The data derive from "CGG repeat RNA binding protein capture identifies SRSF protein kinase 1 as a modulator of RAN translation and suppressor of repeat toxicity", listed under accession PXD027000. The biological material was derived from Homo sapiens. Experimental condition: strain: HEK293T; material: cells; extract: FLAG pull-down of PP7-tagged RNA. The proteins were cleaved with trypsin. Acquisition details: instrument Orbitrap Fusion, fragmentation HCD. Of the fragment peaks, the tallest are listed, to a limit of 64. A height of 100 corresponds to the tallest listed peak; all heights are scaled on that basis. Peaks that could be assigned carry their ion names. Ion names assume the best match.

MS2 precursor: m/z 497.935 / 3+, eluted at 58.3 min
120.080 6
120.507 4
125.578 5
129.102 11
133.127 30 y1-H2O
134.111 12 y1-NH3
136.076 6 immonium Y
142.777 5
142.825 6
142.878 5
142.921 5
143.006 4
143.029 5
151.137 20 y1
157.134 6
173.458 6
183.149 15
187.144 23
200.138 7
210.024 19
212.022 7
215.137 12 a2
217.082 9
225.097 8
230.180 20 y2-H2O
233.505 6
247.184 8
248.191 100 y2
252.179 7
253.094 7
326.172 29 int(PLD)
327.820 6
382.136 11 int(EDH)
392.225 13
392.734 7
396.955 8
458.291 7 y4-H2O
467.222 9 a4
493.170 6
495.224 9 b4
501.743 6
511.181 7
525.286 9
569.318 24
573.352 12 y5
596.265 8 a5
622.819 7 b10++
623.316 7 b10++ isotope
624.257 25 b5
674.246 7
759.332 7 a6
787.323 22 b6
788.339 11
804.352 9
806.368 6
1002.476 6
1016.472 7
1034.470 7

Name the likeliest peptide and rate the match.
LEDHEYK(+4.03)PLDPK(+4.03)
Conf.: firm
Next best: none in contention